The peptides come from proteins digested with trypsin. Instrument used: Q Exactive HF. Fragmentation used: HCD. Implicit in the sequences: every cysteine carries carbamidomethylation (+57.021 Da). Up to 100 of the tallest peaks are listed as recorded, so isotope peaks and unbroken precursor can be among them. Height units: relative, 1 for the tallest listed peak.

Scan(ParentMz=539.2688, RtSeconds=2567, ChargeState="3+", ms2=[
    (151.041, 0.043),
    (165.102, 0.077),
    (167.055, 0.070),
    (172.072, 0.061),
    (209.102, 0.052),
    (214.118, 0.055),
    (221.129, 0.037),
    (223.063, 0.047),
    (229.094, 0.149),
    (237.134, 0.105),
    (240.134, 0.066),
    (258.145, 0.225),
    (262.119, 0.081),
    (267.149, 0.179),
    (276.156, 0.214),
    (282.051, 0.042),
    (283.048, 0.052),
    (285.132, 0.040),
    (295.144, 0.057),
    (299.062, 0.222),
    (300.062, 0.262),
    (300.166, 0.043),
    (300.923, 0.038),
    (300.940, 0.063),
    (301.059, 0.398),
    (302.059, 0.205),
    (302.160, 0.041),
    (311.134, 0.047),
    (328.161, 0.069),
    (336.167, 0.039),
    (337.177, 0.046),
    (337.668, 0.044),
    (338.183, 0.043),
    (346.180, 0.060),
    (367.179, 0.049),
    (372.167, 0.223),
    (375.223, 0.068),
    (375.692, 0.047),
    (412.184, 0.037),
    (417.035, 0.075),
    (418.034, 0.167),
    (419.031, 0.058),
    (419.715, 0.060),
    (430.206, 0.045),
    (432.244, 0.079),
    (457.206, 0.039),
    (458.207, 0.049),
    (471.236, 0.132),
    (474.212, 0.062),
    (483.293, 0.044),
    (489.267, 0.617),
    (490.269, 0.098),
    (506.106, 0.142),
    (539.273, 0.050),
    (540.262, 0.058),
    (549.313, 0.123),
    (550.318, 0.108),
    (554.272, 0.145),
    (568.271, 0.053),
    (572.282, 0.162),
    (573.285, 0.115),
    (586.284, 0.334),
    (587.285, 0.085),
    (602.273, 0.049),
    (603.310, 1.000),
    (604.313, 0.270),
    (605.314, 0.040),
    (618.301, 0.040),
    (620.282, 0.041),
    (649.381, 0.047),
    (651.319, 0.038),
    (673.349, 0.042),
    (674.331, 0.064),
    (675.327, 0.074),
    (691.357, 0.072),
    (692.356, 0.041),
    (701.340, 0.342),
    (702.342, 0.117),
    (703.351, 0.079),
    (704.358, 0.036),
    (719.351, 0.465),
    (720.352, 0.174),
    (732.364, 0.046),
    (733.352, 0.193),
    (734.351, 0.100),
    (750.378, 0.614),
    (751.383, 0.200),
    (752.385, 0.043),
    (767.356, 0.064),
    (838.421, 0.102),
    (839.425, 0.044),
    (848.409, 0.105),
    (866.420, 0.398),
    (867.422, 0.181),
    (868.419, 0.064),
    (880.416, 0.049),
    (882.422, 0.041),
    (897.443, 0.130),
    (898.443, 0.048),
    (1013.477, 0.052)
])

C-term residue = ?
Lysine (K)

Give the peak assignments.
[(276.156, "y2 +EK"), (375.223, "y3 +V"), (432.244, "y4 +G"), (489.267, "y5 +G"), (603.310, "y6 +N"), (302.160, "y6^2+"), (750.378, "y7 +F"), (375.692, "y7^2+"), (897.443, "y8 +F"), (691.357, "y12^2+"), (372.167, "b3 +YAH"), (471.236, "b4 +V"), (572.282, "b5 +T"), (719.351, "b6 +F"), (866.420, "b7 +F"), (1013.477, "b8 +F"), (258.145, "y2-18"), (586.284, "y6-17"), (732.364, "y7-18"), (733.352, "y7-17"), (367.179, "y7-17^2+"), (880.416, "y8-17"), (554.272, "b5-18"), (701.340, "b6-18"), (848.409, "b7-18"), (838.421, "a7"), (539.273, "precursor^3+"), (172.072, "NG internal"), (209.102, "AH internal"), (214.118, "GGV internal"), (229.094, "NGG internal"), (237.134, "HV internal"), (262.119, "FN internal"), (267.149, "FF-28 internal"), (295.144, "FF internal"), (328.161, "NGGV internal"), (338.183, "HVT internal"), (490.269, "y5 isotope"), (573.285, "b5 isotope"), (587.285, "y6-17 isotope"), (604.313, "y6 isotope"), (605.314, "y6 2nd isotope"), (702.342, "b6-18 isotope"), (703.351, "b6-18 2nd isotope"), (704.358, "b6-18 3rd isotope"), (720.352, "b6 isotope"), (734.351, "y7-17 isotope"), (751.383, "y7 isotope"), (752.385, "y7 2nd isotope"), (839.425, "a7 isotope"), (867.422, "b7 isotope"), (868.419, "b7 2nd isotope"), (898.443, "y8 isotope")]

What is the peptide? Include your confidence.
YAHVTFFFNGGVEK 0.99